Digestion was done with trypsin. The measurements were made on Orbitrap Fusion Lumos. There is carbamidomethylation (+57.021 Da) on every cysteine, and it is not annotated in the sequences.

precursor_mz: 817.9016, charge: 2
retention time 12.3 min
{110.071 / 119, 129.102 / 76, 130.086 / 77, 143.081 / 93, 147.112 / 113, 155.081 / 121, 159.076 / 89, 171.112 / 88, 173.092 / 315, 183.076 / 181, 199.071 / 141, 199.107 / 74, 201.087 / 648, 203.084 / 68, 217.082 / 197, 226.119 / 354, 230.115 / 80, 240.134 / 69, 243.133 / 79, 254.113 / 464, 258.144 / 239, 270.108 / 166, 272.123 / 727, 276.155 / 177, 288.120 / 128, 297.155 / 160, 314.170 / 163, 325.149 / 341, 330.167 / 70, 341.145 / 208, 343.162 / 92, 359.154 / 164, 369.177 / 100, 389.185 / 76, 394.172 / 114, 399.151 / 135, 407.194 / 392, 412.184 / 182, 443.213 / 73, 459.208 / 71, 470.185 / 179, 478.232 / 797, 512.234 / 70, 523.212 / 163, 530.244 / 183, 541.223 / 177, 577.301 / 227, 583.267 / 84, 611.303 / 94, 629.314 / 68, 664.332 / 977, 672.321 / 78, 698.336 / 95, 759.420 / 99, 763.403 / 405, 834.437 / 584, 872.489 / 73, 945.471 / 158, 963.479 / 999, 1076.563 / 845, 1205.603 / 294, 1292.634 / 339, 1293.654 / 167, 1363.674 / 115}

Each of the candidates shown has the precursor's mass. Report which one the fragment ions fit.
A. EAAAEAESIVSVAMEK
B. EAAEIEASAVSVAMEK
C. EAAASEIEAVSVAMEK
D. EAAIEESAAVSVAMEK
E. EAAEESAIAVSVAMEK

C
The matched b and y ions number 12 for A, 11 for B, 17 for C, 11 for D and 11 for E.

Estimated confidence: 99%
Labelled peaks: 147.112 -> y1 | 276.155 -> y2 | 407.194 -> y3 | 478.232 -> y4 | 577.301 -> y5 | 664.332 -> y6 | 763.403 -> y7 | 834.437 -> y8 | 963.479 -> y9 | 1076.563 -> y10 | 1205.603 -> y11 | 1292.634 -> y12 | 1363.674 -> y13 | 201.087 -> b2 | 272.123 -> b3 | 343.162 -> b4 | 672.321 -> b7 | 129.102 -> y1-H2O | 130.086 -> y1-NH3 | 258.144 -> y2-H2O | 389.185 -> y3-H2O | 945.471 -> y9-H2O | 183.076 -> b2-H2O | 254.113 -> b3-H2O | 325.149 -> b4-H2O | 412.184 -> b5-H2O | 541.223 -> b6-H2O | 173.092 -> a2 | 143.081 -> internal AA | 159.076 -> internal AS | 171.112 -> internal AV | 199.071 -> internal SE-H2O | 203.084 -> internal AM | 217.082 -> internal SE | 230.115 -> internal AAS | 243.133 -> internal EI | 270.108 -> internal ASE-H2O | 288.120 -> internal ASE | 314.170 -> internal IEA | 330.167 -> internal SEI | 359.154 -> internal AASE | 443.213 -> internal EIEA | 459.208 -> internal SEIE